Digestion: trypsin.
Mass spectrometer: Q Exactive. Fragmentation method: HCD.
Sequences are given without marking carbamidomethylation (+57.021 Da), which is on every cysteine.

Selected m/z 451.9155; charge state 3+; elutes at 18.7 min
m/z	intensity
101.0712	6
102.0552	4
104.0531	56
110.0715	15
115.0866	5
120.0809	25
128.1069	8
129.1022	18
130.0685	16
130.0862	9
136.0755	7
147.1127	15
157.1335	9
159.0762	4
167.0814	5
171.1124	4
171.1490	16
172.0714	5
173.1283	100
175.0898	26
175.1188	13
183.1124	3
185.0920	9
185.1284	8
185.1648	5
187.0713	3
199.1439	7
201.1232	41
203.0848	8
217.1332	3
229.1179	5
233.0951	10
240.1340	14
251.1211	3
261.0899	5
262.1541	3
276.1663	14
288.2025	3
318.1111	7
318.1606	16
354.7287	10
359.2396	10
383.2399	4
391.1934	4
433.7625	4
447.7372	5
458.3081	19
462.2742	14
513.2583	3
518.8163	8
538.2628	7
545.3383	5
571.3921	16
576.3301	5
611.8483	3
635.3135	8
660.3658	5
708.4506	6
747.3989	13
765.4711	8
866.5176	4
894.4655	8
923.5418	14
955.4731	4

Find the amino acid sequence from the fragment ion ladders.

Precursor m/z 451.9155, charge 3+, neutral mass 1352.725 Da.

y ions: C-terminus first, starting mass water plus a proton (19.018):
y1 175.1188: +156.1010 = R
y2 288.2025: +113.0837 = L/I
y3 359.2396: +71.0371 = A
y4 458.3081: +99.0685 = V
y5 571.3921: +113.0840 = L/I
y6 708.4506: +137.0585 = H
y7 765.4711: +57.0205 = G
y8 866.5176: +101.0465 = T
y9 923.5418: +57.0242 = G
Intact peptide (MH+) less the final y ion: 430.19 = a gap, left open

With a proton (1.007) as the starting point, the b ladder from the N-terminus reads:
b2 203.0848: +202.0775 = a gap that may be A + M, or D + S, or T + T (this step gives no order)
b3 318.1111: +115.0263 = D

Between the cleavages of b 318.1111 and y 923.5418, by the precursor mass: 113.09 = L/I

These steps get as far as <202.0775>DLGTGHLVALR, leaving the gaps open. Read L as L or I.

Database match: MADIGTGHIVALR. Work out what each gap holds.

202.0775 = MA (calculated 202.078)
Peptide mass: 1352.723 Da (calculated).

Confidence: 99%
Explained peaks: 104.0531 imm(M) | 110.0715 imm(H) | 175.0898 a2 | 175.1188 y1 | 203.0848 b2 | 288.2025 y2 | 318.1111 b3 | 354.7287 y6++ | 359.2396 y3 | 383.2399 y7++ | 433.7625 y8++ | 458.3081 y4 | 462.2742 y9++ | 518.8163 y10++ | 571.3921 y5 | 576.3301 y11++ | 611.8483 y12++ | 708.4506 y6 | 765.4711 y7 | 866.5176 y8 | 923.5418 y9